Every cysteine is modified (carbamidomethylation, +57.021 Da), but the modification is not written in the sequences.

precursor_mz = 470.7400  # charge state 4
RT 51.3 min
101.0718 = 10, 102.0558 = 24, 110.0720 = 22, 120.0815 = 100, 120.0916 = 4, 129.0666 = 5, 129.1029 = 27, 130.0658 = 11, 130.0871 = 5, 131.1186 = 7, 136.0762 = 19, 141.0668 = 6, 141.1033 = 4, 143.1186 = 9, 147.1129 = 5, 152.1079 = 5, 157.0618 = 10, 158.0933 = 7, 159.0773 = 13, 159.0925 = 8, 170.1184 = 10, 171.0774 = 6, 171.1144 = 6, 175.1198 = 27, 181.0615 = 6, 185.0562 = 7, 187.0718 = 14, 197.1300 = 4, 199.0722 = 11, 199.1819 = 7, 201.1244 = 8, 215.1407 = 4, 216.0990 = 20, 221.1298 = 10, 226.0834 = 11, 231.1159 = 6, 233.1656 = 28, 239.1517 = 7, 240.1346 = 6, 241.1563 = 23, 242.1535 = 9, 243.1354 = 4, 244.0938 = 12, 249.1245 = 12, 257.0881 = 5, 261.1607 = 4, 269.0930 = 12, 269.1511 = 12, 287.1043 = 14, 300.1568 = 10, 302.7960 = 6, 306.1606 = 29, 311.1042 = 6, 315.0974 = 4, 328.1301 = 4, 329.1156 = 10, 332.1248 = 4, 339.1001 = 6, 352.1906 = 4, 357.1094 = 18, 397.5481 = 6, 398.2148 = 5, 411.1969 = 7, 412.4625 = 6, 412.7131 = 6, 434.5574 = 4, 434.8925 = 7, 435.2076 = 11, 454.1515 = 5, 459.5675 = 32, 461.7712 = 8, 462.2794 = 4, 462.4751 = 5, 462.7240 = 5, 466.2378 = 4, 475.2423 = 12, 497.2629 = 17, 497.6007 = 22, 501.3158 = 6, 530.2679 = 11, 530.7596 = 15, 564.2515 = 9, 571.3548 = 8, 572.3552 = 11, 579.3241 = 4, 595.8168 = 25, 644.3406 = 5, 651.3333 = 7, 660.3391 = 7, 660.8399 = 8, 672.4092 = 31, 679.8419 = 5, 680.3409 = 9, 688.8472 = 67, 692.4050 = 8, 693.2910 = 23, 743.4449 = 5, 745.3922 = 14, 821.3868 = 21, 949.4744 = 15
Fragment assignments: {"Imm-F": 120.0815, "y11++": 688.8472, "y11+++": 459.5675, "y2": 306.1606, "internal-FL-CO": 233.1656, "y1": 175.1198, "y9++": 595.8168, "Imm-E": 102.0558, "y5": 693.2910, "y12+++ isotope": 497.6007, "y6": 821.3868, "a2": 216.0990, "y12+++": 497.2629, "y8-NH3++": 530.7596, "y7": 949.4744, "y12++": 745.3922, "internal-GE": 187.0718, "internal-GE-CO": 159.0773, "b2": 244.0938, "y7++": 475.2423, "y8-H2O++": 530.2679, "y3": 435.2076, "b2-H2O": 226.0834, "internal-LGE": 300.1568, "Imm-Q": 101.0718, "y11-NH3++": 680.3409, "internal-LQ": 242.1535, "internal-LG-CO": 143.1186, "y4": 564.2515, "y10++ isotope": 660.8399, "y1-NH3": 158.0933, "y10++": 660.3391, "y10-H2O++": 651.3333, "y6++": 411.1969, "y9+++": 397.5481, "internal-LG": 171.1144, "y11-H2O++": 679.8419, "internal-EL-CO": 215.1407, "p-H2O++++": 466.2378, "internal-FL": 261.1607, "internal-EL": 243.1354}
Ranked matches:
1. NEFLGELQKKEEEMR [0.99]
Formula: C80H130N22O28S | Monoisotopic mass: 1878.9146 Da | Matched intensity: 58% | Backbone bonds with an ion: 12 of 14 | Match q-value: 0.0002 | Residues whose order the peaks leave open: N1-E2, L7-Q8

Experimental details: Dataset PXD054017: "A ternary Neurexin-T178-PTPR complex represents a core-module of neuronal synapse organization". Species in the dataset: Mus musculus and Rattus norvegicus. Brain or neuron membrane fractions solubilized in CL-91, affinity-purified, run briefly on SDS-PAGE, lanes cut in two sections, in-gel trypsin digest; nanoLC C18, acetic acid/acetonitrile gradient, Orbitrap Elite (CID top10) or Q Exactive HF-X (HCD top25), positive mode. Proteins were subjected to digestion with trypsin. Note that fragmentation was by HCD.